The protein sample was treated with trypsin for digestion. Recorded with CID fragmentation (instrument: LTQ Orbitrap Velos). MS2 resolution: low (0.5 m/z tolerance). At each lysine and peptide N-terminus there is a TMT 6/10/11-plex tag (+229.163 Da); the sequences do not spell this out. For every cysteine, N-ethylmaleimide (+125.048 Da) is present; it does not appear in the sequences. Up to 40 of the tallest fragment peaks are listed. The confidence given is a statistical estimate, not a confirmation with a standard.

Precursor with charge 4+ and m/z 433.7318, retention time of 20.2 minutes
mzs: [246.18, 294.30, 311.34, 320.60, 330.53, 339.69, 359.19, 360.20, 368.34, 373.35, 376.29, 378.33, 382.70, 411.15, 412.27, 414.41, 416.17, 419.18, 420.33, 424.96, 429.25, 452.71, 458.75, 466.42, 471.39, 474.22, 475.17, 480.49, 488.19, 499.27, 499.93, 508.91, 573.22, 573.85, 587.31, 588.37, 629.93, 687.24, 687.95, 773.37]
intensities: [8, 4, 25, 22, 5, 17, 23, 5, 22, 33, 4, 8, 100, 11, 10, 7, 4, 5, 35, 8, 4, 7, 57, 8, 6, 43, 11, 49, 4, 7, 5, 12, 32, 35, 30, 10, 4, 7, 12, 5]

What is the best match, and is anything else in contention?
YRADSHGELDLAR 99%

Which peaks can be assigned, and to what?
246.18 y2+, 294.30 y5++, 320.60 b6+++, 339.69 b7+++, 359.19 y3+, 360.20 y3+ M+1, 368.34 b4++, 382.70 b8+++, 420.33 b9+++, 429.25 p-H2O++++, 458.75 b10+++, 474.22 y4+, 475.17 y4+ M+1, 480.49 b6++, 499.27 y9++, 508.91 b7++, 573.22 b8++, 587.31 y5+, 588.37 y5+ M+1, 629.93 b9++, 687.24 b10++, 773.37 y7+

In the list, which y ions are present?
y2, y3, y4, y5, y7 and y9.